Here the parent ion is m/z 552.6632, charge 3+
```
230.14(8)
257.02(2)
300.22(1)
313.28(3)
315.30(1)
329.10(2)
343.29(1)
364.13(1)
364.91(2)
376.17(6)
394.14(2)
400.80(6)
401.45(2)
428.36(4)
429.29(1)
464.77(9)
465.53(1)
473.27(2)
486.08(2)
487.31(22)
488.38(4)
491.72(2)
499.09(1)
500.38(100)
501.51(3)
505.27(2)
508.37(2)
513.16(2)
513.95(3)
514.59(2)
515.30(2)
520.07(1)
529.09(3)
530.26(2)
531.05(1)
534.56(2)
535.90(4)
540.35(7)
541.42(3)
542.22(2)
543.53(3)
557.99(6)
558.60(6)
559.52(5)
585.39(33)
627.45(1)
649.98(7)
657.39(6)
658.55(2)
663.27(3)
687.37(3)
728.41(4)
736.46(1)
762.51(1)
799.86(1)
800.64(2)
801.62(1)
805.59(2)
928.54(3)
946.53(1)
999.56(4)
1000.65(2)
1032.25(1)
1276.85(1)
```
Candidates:
#1 (tmt)-TQEVLQAVAE(-h2o)K(tmt): 90%
Modifications: a TMT 6/10/11-plex tag on the N-terminus, dehydration on E10 and a TMT 6/10/11-plex tag on K11
Error: +1.1 ppm
Peak assignments:
- y1, 376.17
- y2, 487.31
- y4, 657.39
- y4++, 329.10
- y5, 728.41
- y5++, 364.91
- y10++, 663.27
- b2++, 230.14
- b4, 687.37
- b5++, 400.80
- b6, 928.54
- b6++, 464.77
- b7, 999.56
- b7++, 500.38
- b9++, 585.39
- y3-H2O, 540.35
- y2 isotope, 488.38
- y3-H2O isotope, 541.42
- y4 isotope, 658.55
- b7 isotope, 1000.65

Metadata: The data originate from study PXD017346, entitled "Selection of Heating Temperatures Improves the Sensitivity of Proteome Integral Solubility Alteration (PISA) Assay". Sample species: Homo sapiens. Conditions of this sample: material: cell line lysate. Protease for the digest: trypsin. Mass spectrometer: Orbitrap Fusion. Fragmentation method: CID. Fragment tolerance: 0.5 m/z.